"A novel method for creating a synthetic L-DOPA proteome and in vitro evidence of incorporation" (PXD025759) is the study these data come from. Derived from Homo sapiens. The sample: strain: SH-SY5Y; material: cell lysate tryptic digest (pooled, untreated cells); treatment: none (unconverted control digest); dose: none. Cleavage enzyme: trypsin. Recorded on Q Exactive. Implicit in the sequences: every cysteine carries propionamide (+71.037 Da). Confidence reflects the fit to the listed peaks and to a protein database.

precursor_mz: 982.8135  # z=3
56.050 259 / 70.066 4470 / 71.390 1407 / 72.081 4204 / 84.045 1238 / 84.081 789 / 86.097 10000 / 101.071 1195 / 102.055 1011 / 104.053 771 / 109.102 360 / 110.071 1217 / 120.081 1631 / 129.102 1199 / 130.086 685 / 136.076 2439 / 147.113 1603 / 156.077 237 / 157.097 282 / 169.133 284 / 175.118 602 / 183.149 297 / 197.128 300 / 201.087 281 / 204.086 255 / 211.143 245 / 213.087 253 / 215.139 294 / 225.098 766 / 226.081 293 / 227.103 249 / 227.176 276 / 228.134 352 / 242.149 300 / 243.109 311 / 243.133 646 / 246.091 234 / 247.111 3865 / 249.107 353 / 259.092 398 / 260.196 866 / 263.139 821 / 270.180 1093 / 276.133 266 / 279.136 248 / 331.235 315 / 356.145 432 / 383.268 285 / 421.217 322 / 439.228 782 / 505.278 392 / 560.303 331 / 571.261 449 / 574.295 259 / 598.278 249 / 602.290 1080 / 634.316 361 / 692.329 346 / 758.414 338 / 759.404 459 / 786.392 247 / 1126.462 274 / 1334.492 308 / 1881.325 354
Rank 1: HSTIYPSPEELEAVQNMVSTVECALK
How sure: 90%
Not ruled out: -
Modifications: only the fixed ones
Chemical formula: C127H204N32O44S2
Error: +1.2 ppm
Share of listed intensity explained: 71%
Cleavages seen: 11 of 25
Source protein: Spermatid perinuclear RNA-binding protein (STRBP, Q96SI9)
Protein's organism: Homo sapiens
Measured neutral mass: 2945.419 Da
Stretches of unproven order: H1-S2, T3-I4, P6-S7, P8-E10, L11-E12, A13-V21
Identified fragments: {"147.113": "y1", "260.196": "y2", "331.235": "y3", "505.278": "y4", "634.316": "y5", "225.098": "b2", "439.228": "b4", "602.290": "b5", "786.392": "b7", "571.261": "b10^2+", "692.329": "b12^2+", "129.102": "y1-18", "130.086": "y1-17", "421.217": "b4-18", "574.295": "a5", "197.128": "int TI-18", "201.087": "int EA", "215.139": "int TI", "227.103": "int PE", "228.134": "int VQ", "243.109": "int QN", "243.133": "int EL", "246.091": "int NM", "259.092": "int EE", "356.145": "int PEE", "70.066": "imm(P)", "72.081": "imm(V)", "84.045": "imm(E-18)", "84.081": "imm(K-17)", "86.097": "imm(L/I)", "101.071": "imm(Q)", "102.055": "imm(E)", "104.053": "imm(M)", "110.071": "imm(H)", "136.076": "imm(Y)"}